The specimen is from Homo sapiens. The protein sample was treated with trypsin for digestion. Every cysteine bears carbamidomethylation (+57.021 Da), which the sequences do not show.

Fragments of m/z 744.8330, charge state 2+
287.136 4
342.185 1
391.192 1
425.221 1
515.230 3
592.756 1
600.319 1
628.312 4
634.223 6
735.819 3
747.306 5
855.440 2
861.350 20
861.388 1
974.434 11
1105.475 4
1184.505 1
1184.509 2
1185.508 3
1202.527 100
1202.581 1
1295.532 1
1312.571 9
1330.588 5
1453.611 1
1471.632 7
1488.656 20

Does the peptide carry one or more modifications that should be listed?
Yes, it bears phosphorylation on Y9.

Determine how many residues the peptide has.
12 amino acid residues.

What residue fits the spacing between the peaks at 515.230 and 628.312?
Spacing 113.082 -> leucine or isoleucine (L/I), residue mass 113.084.

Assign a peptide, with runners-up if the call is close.
- TGQPMINLY[+79.9663]TDR [firm]

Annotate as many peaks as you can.
b3	287.14
int. PMI	342.19
y3	391.19
b5	515.23
y9-H2O 2+	592.76
a6	600.32
b6	628.31
y4	634.22
parent-H2O 2+	735.82
y5	747.31
b8	855.44
y6	861.35
y7	974.43
y8	1105.48
y9-H2O	1184.51
y9-NH3	1185.51
y9	1202.53
y10-H2O	1312.57
y10	1330.59
parent	1488.66

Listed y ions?
y3, y4, y5, y6, y7, y8, y9 and y10.

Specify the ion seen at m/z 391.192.
That peak, m/z 391.192, is y3: the last 3 residues (TDR), charge 1+.